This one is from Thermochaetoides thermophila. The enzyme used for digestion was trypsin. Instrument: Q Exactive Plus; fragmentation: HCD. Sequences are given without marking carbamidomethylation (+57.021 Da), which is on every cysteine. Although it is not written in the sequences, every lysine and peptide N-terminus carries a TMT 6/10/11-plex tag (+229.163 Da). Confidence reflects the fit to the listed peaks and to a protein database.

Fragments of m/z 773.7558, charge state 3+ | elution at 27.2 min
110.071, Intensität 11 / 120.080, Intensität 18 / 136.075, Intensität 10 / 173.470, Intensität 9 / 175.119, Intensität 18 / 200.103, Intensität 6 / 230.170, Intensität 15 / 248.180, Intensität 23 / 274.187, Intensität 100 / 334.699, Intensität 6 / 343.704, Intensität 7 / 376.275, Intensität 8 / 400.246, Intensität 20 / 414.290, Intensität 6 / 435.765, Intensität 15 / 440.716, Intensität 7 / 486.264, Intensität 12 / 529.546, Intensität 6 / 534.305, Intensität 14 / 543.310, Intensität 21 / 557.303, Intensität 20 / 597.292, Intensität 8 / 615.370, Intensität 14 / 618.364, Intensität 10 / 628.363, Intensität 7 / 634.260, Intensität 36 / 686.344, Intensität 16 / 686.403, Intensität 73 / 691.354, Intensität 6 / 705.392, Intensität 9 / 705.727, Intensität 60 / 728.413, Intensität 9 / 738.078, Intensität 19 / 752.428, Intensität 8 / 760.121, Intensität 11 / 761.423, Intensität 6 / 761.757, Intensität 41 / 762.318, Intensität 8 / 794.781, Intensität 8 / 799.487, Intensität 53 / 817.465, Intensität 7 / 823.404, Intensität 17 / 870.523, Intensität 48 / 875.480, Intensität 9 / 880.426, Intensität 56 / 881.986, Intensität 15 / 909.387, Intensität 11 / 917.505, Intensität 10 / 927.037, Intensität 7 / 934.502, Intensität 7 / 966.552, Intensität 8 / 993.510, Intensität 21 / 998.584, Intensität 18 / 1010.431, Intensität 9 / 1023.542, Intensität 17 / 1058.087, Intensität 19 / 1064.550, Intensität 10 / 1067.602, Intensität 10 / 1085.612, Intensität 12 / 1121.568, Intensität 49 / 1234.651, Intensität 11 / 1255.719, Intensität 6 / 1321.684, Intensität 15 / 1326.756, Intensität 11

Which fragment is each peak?
175.119 → y1 +R
274.187 → y2 +V
486.264 → y4 +PD
557.303 → y5 +A
686.344 → y6 +E
823.404 → y7 +H
880.426 → y8 +G
440.716 → y8²⁺
993.510 → y9 +I
1064.550 → y10 +A
1121.568 → y11 +G
1234.651 → y12 +L
1321.684 → y13 +S
414.290 → b2 +AL
615.370 → b5 +GGS
686.403 → b6 +A
799.487 → b7 +L
870.523 → b8 +A
998.584 → b9 +Q
1085.612 → b10 +S
1255.719 → b12 +LG
1326.756 → b13 +A
817.465 → b16²⁺ +IGH
881.986 → b17²⁺ +E
917.505 → b18²⁺ +A
1023.542 → b20²⁺ +PD
1067.602 → b10-H2O
200.103 → int(AQ)
110.071 → immonium H
230.170 → tag ion

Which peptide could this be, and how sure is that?
1. ALGGSALAQSLGAIGHEAPDVR | 0.99

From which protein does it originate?
Phosphoribosylformylglycinamidine synthase (CTHT_0031290, G0S4K1, Chaetomium thermophilum), residues 878 to 899.

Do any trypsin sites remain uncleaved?
Missed sites: 0.